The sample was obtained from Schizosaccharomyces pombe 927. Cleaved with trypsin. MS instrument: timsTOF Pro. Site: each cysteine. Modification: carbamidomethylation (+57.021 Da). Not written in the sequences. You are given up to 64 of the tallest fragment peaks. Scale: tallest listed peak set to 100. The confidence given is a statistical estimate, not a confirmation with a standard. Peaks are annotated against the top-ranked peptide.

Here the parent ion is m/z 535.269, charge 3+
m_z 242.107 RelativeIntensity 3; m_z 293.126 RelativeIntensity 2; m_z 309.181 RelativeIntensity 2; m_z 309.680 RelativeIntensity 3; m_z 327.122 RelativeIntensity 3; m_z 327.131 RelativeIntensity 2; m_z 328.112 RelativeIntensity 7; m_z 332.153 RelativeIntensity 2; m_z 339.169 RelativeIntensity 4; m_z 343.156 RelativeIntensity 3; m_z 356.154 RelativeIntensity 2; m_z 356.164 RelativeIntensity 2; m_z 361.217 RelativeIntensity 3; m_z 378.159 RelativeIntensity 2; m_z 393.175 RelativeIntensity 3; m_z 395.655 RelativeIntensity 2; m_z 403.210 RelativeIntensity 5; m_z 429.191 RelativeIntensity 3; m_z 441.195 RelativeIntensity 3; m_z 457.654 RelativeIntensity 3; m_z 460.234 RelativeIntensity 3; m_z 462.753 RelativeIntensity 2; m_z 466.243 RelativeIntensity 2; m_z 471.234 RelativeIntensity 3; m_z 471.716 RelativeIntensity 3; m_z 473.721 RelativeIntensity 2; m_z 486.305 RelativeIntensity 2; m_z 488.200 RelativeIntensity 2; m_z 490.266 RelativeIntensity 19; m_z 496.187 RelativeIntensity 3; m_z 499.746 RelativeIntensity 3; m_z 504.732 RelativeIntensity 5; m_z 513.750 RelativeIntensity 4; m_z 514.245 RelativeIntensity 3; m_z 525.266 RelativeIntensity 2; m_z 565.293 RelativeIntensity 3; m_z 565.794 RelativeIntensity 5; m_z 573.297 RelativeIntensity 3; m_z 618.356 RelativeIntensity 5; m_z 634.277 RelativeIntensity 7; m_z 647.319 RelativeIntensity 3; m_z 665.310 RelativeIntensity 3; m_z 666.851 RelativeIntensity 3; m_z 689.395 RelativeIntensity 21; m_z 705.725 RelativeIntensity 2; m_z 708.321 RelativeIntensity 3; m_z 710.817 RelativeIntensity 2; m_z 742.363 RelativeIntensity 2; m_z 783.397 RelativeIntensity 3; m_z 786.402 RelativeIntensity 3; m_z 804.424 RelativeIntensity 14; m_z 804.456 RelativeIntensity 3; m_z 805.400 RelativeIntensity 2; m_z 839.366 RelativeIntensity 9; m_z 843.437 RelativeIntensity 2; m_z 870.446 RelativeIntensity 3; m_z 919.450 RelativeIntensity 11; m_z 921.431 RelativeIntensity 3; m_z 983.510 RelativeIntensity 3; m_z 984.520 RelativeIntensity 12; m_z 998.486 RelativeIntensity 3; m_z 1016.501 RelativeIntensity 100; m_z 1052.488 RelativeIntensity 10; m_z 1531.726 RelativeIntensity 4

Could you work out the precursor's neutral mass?
1602.785 Da, found by subtracting 1.00728 from the m/z and multiplying the difference by 3.

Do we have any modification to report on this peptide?
No modifications to list.

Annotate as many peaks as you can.
309.68 [y5++] | 328.11 [PDD internal] | 356.15 [b4-H2O] | 361.22 [y3] | 460.23 [y8++] | 490.27 [y4] | 499.75 [y9-H2O++] | 565.29 [y10++] | 618.36 [y5] | 689.40 [y6] | 786.40 [y7-H2O] | 804.42 [y7] | 919.45 [y8] | 998.49 [y9-H2O] | 1016.50 [y9]

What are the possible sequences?
#1 NGTTTIPDDAKESVR, 99%

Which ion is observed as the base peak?
The peak at m/z 1016.501 is y9: the last 9 residues (PDDAKESVR), charge 1+.